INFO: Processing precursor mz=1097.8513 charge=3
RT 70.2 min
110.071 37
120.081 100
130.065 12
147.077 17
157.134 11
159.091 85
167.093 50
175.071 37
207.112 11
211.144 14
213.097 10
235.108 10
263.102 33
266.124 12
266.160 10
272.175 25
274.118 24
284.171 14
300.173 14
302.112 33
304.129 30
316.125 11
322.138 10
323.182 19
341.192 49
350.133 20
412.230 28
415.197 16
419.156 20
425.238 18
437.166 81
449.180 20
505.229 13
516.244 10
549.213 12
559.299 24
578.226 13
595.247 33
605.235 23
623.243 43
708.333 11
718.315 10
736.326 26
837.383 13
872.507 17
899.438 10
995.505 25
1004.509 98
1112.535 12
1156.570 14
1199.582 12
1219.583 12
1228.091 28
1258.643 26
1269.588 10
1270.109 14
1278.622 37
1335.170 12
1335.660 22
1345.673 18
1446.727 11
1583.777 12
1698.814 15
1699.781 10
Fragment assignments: y2 341.19 | y3 412.23 | y4 559.30 | y7 872.51 | y11 1258.64 | y12 1345.67 | y13 1446.73 | y14 1583.78 | y15 1698.81 | y16 2+ 899.44 | y18 2+ 1004.51 | y20 2+ 1112.54 | y22 2+ 1199.58 | y23 2+ 1228.09 | y24 2+ 1278.62 | y25 2+ 1335.17 | b2 175.07 | b3 322.14 | b4 437.17 | b5 623.24 | b6 736.33 | b7 837.38 | y2-H2O 323.18 | y18-H2O 2+ 995.51 | y23-NH3 2+ 1219.58 | y24-H2O 2+ 1269.59 | y24-NH3 2+ 1270.11 | b3-H2O 304.13 | b4-H2O 419.16 | b5-H2O 605.24 | b6-H2O 718.32 | a2 147.08 | a5 595.25 | a6 708.33 | SF-CO internal 207.11 | PL internal 211.14 | SF internal 235.11 | FD internal 263.10 | AH[Carbamidomethyl] internal 266.12 | WL-CO internal 272.18 | DW-CO internal 274.12 | WL internal 300.17 | DW internal 302.11 | SFD internal 350.13 | DWL internal 415.20 | DPLV internal 425.24 | FDW internal 449.18 | DWLT internal 516.24 | imm(H) 110.07 | imm(F) 120.08 | imm(W) 159.09
Peptide: SSFDWLTGSSTDPLVDHTSPSSDSLLFAH[Carbamidomethyl]K
How sure: favoured, 70%

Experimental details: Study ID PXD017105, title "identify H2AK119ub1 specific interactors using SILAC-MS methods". The sample originates from Homo sapiens. Sample details: strain: HEK293T; material: nuclear extract pull-down; extract: mononucleosome pull-down, in-gel digest; bait: H2AK119ub1 mononucleosome and unmodified H2A mononucleosome mixed. The enzyme used for digestion was trypsin. The mass spectrometer used was Q Exactive, with HCD as the fragmentation method.